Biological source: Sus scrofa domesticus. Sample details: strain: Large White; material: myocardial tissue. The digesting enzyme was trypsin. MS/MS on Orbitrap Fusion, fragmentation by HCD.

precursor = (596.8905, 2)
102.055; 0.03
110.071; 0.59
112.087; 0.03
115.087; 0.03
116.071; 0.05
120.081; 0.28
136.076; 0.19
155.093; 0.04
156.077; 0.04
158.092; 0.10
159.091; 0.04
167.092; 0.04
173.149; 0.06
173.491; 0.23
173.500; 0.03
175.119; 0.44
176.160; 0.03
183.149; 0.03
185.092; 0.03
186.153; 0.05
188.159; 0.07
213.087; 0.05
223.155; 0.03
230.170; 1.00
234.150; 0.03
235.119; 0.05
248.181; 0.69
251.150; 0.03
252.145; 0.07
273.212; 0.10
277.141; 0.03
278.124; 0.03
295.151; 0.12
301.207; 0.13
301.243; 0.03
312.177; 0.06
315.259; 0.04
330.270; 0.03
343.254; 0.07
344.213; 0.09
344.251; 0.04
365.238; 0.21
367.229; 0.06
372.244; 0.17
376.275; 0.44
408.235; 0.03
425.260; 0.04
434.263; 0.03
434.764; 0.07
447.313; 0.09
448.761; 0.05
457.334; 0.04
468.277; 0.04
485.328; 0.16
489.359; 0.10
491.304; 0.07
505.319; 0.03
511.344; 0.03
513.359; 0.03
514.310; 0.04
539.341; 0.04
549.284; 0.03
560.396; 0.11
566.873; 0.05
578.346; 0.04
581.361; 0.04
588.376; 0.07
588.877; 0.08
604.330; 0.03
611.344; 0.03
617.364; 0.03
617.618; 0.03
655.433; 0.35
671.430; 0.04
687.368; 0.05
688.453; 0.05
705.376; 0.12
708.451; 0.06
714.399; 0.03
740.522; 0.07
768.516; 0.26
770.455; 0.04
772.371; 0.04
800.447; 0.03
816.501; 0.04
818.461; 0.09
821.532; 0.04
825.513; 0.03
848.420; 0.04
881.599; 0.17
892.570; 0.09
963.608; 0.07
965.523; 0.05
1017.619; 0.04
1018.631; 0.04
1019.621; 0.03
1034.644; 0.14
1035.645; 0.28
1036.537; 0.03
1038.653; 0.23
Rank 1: (+229.16)-AALLGLLHR, firm
Mods: a TMT 6/10/11-plex tag on the N-terminus | Elemental formula: C52[13C]4H98N15[15N]O12 | Calculated monoisotopic mass: 1191.7655 Da | Share of listed intensity explained: 42% | Measured neutral mass: 1191.766 Da | Residues whose order the peaks leave open: L4-G5
What each peak is:
175.119	y1
312.177	y2
425.260	y3
708.451	y6
821.532	y7
892.570	y8
301.207	b1
372.244	b2
485.328	b3
655.433	b5
768.516	b6
881.599	b7
158.092	y1-NH3
295.151	y2-NH3
408.235	y3-NH3
273.212	a1
344.251	a2
457.334	a3
740.522	a6
588.376	precursor-NH3 2+
110.071	imm. H
112.087	imm. R-NH3
230.170	tag ion
588.877	precursor-NH3 2+ 13C